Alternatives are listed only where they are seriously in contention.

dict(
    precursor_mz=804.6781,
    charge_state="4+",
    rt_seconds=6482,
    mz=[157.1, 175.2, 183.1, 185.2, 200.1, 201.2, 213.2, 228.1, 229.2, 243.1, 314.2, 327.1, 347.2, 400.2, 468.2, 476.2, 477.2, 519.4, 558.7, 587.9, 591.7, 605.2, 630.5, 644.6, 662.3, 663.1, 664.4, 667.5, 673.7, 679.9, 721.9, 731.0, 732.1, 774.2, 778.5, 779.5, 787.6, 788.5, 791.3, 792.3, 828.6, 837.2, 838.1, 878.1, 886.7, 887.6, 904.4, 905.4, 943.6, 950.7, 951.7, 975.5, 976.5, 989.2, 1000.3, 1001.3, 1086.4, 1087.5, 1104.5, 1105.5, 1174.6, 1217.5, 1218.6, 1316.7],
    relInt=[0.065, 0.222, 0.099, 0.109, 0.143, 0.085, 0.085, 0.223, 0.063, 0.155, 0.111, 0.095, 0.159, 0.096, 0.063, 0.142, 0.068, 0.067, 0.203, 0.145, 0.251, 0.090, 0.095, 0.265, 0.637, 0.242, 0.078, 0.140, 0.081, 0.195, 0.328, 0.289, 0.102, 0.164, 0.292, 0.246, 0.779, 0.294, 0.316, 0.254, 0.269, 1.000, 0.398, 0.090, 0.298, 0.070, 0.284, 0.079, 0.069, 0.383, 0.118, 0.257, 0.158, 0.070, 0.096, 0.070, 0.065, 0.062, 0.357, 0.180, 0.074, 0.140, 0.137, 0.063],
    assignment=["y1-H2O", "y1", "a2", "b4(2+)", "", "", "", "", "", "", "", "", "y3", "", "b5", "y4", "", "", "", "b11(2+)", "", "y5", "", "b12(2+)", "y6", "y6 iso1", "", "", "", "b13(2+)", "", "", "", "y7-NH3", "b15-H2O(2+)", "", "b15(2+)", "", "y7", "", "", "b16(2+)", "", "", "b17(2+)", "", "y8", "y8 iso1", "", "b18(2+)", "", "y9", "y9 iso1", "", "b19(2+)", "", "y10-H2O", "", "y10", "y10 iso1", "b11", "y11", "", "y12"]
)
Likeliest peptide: IPTGVQITHLNLATNVVQVIEALEGEEGDR
Confidence in the match: 99%
Mods: none; Calculated mass: 3214.6834 Da; Share of listed intensity explained: 60%; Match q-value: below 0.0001; Source protein: Long-chain-fatty-acid--AMP ligase FadD32 (fadD32, A0R618); Position in protein: 193-222; Neutral mass: 3214.683 Da; Order not fixed by the main ion series: I1-G4, Q6-N11, T14-N15, G28-D29

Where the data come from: Organism of origin: Mycolicibacterium smegmatis. The sample: material: whole cells; medium: Middlebrook 7H9; time: mid-exponential phase (OD600 0.8); genotype: nagA deletion mutant. Protease: trypsin. MS used: Orbitrap Fusion. Fragments were measured at unit resolution, so match them within 0.5 m/z.